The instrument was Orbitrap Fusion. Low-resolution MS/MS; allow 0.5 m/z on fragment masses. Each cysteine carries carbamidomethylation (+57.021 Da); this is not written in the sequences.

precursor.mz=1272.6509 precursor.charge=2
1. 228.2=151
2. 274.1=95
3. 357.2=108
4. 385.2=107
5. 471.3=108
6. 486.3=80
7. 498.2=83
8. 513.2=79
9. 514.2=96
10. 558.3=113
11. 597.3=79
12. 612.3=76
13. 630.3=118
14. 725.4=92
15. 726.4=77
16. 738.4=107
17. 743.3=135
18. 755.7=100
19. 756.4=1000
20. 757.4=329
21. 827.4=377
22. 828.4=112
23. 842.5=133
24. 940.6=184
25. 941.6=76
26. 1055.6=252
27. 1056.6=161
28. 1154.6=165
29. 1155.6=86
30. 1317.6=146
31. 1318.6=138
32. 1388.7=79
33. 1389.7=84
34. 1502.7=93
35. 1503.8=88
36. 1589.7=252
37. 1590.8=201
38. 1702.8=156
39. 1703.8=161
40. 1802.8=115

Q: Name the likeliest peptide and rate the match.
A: {"VQETGDIVISNAYVDLAPTSGTSAK[Label:13C(6)15N(2)]": 0.99}

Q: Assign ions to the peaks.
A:
y5	471.3
y6	558.3
y8	756.4
y9	827.4
y10	940.6
y11	1055.6
y12	1154.6
y13	1317.6
y14	1388.7
y15	1502.7
y16	1589.7
y17	1702.8
b2	228.2
b3	357.2
b6	630.3
b7	743.3
b8	842.5
y8-H2O	738.4
b5-NH3	498.2
b6-H2O	612.3
b7-H2O	725.4
y8 13C	757.4
y9 13C	828.4
y10 13C	941.6
y11 13C	1056.6
y12 13C	1155.6
y13 13C	1318.6
y14 13C	1389.7
y15 13C	1503.8
y16 13C	1590.8
y17 13C	1703.8

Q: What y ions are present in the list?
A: y5, y6, y8, y9, y10, y11, y12, y13, y14, y15, y16 and y17.

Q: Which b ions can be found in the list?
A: b2, b3, b6, b7 and b8.

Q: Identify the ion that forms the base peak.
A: For m/z 756.4, the assignment is y8: the last 8 residues (PTSGTSAK), charge 1+.